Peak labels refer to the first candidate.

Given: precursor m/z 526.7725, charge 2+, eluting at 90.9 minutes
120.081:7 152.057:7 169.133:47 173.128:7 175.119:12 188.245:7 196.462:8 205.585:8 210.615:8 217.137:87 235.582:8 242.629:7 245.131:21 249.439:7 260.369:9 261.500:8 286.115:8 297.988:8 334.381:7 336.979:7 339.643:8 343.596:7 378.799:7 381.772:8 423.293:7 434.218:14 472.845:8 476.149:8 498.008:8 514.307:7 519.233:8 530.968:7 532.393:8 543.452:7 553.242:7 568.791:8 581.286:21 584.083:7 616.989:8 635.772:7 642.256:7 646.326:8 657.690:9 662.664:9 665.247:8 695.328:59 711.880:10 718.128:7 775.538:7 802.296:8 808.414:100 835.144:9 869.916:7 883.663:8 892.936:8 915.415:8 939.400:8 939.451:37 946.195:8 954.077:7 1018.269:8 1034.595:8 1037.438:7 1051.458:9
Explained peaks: y1 +R = 175.119, y3 +MQ = 434.218, y4 +F = 581.286, y5 +N = 695.328, y6 +L = 808.414, y7 +M = 939.451, b2 +IM = 245.131, a2 = 217.137, imm(F) = 120.081
Best candidate: IMLNFMQR, firm
PTMs: none; Elemental formula: C46H77N13O11S2; Cleavages seen: 6 of 7; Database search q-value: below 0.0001; Protein match: Nicotinate-nucleotide pyrophosphorylase [carboxylating] (CHLRE_02g141200v5, A8J0N3); Position in protein: 112-119; Species: Chlamydomonas reinhardtii; Order not fixed by the main ion series: M6-Q7

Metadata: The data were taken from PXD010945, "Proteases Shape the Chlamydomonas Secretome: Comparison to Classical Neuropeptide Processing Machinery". In terms of species, the sample is from Chlamydomonas reinhardtii. Experimental condition: material: soluble secretome of mating gametes; extract: SDS-PAGE gel slice, tryptic digest. Proteolytic enzyme: trypsin. Analysis was carried out on Orbitrap Fusion.